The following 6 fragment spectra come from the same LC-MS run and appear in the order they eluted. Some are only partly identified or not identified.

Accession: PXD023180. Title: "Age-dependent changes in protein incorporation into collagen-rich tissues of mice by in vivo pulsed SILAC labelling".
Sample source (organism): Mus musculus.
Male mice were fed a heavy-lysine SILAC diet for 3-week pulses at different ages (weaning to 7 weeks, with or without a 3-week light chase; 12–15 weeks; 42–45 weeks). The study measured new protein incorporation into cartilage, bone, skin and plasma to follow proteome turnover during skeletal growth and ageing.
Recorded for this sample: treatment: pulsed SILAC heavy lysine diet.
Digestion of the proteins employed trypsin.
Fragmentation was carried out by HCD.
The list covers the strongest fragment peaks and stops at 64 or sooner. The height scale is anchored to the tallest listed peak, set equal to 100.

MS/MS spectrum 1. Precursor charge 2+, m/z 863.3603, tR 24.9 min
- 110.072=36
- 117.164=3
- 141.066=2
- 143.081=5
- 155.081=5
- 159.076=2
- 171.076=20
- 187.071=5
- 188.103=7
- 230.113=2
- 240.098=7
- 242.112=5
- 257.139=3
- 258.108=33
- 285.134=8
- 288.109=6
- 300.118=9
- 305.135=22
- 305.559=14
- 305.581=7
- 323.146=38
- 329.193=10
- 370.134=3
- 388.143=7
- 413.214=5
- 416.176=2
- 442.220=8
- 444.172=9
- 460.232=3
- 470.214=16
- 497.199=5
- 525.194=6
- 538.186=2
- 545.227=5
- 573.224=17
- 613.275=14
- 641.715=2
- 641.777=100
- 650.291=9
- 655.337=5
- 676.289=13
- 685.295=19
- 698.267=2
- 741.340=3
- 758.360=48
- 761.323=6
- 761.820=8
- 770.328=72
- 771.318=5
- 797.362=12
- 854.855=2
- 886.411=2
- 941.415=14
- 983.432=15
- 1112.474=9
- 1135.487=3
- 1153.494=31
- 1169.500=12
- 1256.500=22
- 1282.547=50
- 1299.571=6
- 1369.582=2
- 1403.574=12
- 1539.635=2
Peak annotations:
  413.214 y3
  613.275 y5
  797.362 y7
  941.415 y9
  1153.494 y11
  1256.500 y12
  1403.574 y13
  323.146 b3
  470.214 b4
  573.224 b5
  1135.487 y11-H2O
  761.820 y14-H2O++
  305.135 b3-H2O
  442.220 a4
  545.227 a5
  242.112 internal GSP
  388.143 internal HFC
  110.072 immonium H
Ranking: {"GQHFCPDGSPSPCHEK": "90%"}
Precursor error: +1.5 ppm | Observed mass: 1724.706 Da

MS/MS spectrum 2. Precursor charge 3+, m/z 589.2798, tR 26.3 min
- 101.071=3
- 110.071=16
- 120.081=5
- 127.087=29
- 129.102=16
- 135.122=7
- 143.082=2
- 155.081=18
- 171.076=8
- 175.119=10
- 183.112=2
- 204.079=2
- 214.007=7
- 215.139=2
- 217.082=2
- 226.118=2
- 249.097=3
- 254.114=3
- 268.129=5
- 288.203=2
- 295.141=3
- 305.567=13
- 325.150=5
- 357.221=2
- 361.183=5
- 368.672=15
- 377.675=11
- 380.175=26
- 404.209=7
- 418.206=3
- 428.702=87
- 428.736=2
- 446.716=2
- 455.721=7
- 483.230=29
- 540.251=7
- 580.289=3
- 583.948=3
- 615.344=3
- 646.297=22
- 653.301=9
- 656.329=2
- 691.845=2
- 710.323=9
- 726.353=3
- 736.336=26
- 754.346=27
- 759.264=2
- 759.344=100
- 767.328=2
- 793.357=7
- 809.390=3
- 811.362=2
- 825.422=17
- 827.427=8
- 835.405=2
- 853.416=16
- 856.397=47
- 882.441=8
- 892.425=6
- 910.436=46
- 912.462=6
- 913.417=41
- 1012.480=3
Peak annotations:
  175.119 y1
  361.183 y3
  295.141 y5++
  646.297 y6
  759.344 y7
  380.175 y7++
  856.397 y8
  428.702 y8++
  913.417 y9
  1012.480 y10
  155.081 b2
  483.230 b5
  653.301 b7
  754.346 b8
  377.675 b8++
  853.416 b9
  910.436 b10
  455.721 b10++
  736.336 b8-H2O
  368.672 b8-H2O++
  835.405 b9-H2O
  418.206 b9-H2O++
  892.425 b10-H2O
  446.716 b10-H2O++
  127.087 a2
  726.353 a8
  825.422 a9
  882.441 a10
  143.082 internal P[+15.9949]G-CO
  171.076 internal P[+15.9949]G
  268.129 internal GPP[+15.9949]
  325.150 internal GPP[+15.9949]G
Ranking: {"GPRGDP[+15.9949]GTVGPP[+15.9949]GPMGER": "70%"}
Observed mass: 1764.818 Da

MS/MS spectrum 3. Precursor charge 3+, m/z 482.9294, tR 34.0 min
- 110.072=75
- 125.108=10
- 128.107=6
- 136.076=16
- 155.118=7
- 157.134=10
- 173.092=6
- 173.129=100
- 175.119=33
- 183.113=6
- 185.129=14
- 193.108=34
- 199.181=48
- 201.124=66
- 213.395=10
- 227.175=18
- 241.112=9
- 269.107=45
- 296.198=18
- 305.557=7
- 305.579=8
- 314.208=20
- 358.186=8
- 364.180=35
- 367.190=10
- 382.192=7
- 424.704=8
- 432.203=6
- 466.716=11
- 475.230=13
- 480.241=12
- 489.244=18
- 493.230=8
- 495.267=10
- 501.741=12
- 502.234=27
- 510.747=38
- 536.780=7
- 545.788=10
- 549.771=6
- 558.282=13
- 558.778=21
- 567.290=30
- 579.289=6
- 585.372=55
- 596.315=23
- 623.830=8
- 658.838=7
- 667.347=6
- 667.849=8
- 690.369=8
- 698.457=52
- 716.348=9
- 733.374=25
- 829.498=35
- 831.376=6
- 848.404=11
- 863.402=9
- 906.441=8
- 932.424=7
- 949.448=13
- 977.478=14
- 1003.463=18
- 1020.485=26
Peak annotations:
  175.119 y1
  495.267 y3
  596.315 y4
  733.374 y5
  367.190 y5++
  848.404 y6
  424.704 y6++
  949.448 y7
  475.230 y7++
  1020.485 y8
  510.747 y8++
  567.290 y9++
  623.830 y10++
  667.347 y11++
  201.124 b2
  314.208 b3
  579.289 y4-NH3
  716.348 y5-NH3
  358.186 y5-H2O++
  831.376 y6-NH3
  932.424 y7-NH3
  466.716 y7-NH3++
  1003.463 y8-NH3
  501.741 y8-H2O++
  502.234 y8-NH3++
  558.778 y9-NH3++
  658.838 y11-NH3++
  183.113 b2-H2O
  296.198 b3-H2O
  173.129 a2
  157.134 internal IA-CO
  173.092 internal AT
  185.129 internal IA
  199.181 internal II-CO
  227.175 internal II
  110.072 immonium H
  136.076 immonium Y
  667.849 y11++ M+1
Ranking: {"LSIIATDHTYR[+0.9840]R": "75%", "LSIIATDHTYRR[+0.9840]": "10%"}
Observed mass: 1445.766 Da

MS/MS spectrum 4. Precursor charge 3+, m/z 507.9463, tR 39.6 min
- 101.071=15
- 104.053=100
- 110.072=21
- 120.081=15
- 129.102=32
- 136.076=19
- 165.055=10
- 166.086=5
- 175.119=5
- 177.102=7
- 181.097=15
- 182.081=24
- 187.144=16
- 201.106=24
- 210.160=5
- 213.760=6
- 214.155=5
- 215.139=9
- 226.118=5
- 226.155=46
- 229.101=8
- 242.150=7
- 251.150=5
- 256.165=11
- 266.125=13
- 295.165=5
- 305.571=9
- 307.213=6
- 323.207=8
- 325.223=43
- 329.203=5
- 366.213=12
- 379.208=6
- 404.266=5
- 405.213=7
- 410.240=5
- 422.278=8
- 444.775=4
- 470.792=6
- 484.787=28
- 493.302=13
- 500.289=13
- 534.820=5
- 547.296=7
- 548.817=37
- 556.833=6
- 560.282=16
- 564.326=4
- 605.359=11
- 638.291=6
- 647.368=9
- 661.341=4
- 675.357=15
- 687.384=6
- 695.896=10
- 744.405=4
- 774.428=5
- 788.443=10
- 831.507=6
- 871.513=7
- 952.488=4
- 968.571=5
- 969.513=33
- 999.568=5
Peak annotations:
  182.081 y1
  295.165 y2
  560.282 y4
  744.405 y6
  969.513 y8
  647.368 y11++
  695.896 y12++
  229.101 b2
  405.213 y3-H2O
  952.488 y8-NH3
  687.384 y12-NH3++
  201.106 a2
  323.207 internal PPK
  325.223 internal PKV
  379.208 internal IHQ
  410.240 internal PQAI
  422.278 internal PPKV
  547.296 internal PQAIH
  675.357 internal PQAIHQ
  101.071 immonium Q
  104.053 immonium M
  110.072 immonium H
  136.076 immonium Y
Ranking: {"MPPKVPQAIHQLY": "99%"}
Precursor error: -0.2 ppm | Observed mass: 1520.817 Da

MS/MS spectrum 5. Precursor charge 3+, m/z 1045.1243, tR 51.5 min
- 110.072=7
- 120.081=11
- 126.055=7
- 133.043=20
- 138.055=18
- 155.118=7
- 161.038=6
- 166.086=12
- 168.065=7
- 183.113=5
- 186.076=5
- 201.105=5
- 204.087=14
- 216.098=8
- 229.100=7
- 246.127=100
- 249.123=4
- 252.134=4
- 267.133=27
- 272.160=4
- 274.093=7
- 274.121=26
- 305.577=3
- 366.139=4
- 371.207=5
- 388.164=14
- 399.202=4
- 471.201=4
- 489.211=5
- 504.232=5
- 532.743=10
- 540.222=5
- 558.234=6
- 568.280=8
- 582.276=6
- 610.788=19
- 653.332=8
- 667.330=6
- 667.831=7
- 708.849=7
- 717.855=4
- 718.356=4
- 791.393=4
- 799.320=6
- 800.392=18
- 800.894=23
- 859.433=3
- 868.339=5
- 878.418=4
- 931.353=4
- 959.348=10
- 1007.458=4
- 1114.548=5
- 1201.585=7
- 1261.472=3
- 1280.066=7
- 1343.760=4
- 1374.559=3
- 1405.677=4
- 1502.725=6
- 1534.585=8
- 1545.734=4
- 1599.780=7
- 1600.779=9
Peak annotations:
  166.086 y1
  267.133 y2
  859.433 y8
  1114.548 y11
  1201.585 y12
  1405.677 y14
  1502.725 y15
  1599.780 y16
  800.392 y16++
  274.121 b2
  388.164 b3
  489.211 b4
  1374.559 b12
  1534.585 b13
  249.123 y2-H2O
  791.393 y16-H2O++
  471.201 b4-H2O
  558.234 b5-H2O
  133.043 a1
  246.127 a2
  216.098 internal NT
  252.134 internal PPG
  272.160 internal GLT
  399.202 internal PPGF
  110.072 immonium H
  120.081 immonium F
  800.894 y16++ M+1
  1600.779 y16 M+1
Ranking: {"C[+57.0215]INTSPGFHC[+57.0215]EAC[+57.0215]PPGFSGPTHEGVGLTF": "90%"}
Precursor error: -0.6 ppm | Observed mass: 3132.351 Da

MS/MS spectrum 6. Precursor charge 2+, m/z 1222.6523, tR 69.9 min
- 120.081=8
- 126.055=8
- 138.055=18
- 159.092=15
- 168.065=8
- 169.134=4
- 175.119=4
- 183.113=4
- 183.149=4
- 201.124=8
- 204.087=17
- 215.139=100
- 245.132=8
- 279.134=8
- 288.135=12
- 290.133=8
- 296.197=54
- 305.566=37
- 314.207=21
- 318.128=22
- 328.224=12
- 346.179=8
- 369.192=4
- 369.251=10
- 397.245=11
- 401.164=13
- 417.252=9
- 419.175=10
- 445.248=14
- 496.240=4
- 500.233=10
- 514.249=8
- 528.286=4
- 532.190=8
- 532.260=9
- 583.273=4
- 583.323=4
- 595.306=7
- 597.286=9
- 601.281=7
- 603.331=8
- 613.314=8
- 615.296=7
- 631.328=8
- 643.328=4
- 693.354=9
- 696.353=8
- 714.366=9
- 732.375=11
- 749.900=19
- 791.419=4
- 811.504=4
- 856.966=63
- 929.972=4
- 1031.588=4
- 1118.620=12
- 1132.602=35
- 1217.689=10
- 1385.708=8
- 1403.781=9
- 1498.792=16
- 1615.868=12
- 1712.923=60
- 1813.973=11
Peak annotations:
  215.139 y2
  328.224 y3
  811.504 y7
  1031.588 y9
  1118.620 y10
  1217.689 y11
  1403.781 y13
  1615.868 y15
  1712.923 y16
  856.966 y16++
  1813.973 y17
  201.124 b2
  314.207 b3
  445.248 b4
  631.328 b5
  732.375 b6
  183.113 b2-H2O
  296.197 b3-H2O
  613.314 b5-H2O
  714.366 b6-H2O
  417.252 a4
  603.331 a5
  245.132 internal IM
  288.135 internal WT
  290.133 internal MW-CO
  318.128 internal MW
  346.179 internal TIM
  401.164 internal MWT-H2O
  419.175 internal MWT
  496.240 internal PPDSV
  532.260 internal TIMW
  595.306 internal PPDSVV
  159.092 immonium W
Ranking: {"VTIMWTPPDSVVSGYRVEVLPV": "99%"}
Precursor error: +3.2 ppm | Observed mass: 2443.290 Da